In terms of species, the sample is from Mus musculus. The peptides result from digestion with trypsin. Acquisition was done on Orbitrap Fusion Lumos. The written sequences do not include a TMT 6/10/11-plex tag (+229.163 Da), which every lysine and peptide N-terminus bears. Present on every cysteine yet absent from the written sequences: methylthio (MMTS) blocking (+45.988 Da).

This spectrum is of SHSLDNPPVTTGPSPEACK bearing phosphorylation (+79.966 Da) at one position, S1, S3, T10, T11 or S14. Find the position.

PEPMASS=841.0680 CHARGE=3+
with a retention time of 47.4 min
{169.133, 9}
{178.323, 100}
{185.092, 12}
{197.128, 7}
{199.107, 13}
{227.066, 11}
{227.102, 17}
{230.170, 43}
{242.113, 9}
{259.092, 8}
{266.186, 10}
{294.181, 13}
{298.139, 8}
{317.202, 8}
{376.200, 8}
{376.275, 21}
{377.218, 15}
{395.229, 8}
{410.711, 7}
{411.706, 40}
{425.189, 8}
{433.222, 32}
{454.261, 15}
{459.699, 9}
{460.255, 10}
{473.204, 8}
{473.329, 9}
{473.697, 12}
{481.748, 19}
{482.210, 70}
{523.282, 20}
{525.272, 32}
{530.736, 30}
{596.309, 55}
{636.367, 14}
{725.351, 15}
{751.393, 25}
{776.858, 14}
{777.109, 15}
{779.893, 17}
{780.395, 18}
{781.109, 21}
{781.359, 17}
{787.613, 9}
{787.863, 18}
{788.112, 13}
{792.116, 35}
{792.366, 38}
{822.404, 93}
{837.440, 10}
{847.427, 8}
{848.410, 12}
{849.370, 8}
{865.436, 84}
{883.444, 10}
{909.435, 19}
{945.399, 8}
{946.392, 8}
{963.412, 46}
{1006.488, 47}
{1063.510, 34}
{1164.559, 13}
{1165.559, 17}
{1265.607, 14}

It is on S3, making the peptide SHS(ph)LDNPPVTTGPSPEACK. For b1 at 317.202 and b2 at 454.261, S3 gives a match and placement on S1 gives none. ion(s): b6 2+ at 482.210, b7 2+ at 530.736 and b6 at 963.412 | fits: S3 | does not fit: T10. The assignment to S3 agrees with b6 2+ at 482.210, b7 2+ at 530.736 and b6 at 963.412, while the assignment to T11 does not.

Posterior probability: 0.99
Fragment matches:
822.404 y5
865.436 b6-H3PO4
482.210 b6 2+
596.309 y3
1006.488 y7
963.412 b6
230.170 tag ion
411.706 y5 2+
1063.510 y8
525.272 y2
433.222 b6-H3PO4 2+
530.736 b7 2+
751.393 b5-H3PO4
376.275 y1
523.282 b3-H3PO4
481.748 b7-H3PO4 2+
909.435 y6
780.395 y13 2+ isotope
779.893 y13 2+
1165.559 y9 isotope
227.102 PE internal
454.261 b2
725.351 y4
1265.607 y10
636.367 b4-H3PO4
294.181 PPV internal
1164.559 y9
199.107 PE-CO internal
473.697 b6-NH3 2+
185.092 PS internal
242.113 GPS internal
169.133 PV-CO internal
298.139 PEA internal
473.204 b6-H2O 2+
395.229 PPVT internal
946.392 b6-NH3
425.189 b5 2+
317.202 b1
945.399 b6-H2O
376.200 b5-H3PO4 2+
849.370 b5
197.128 PV internal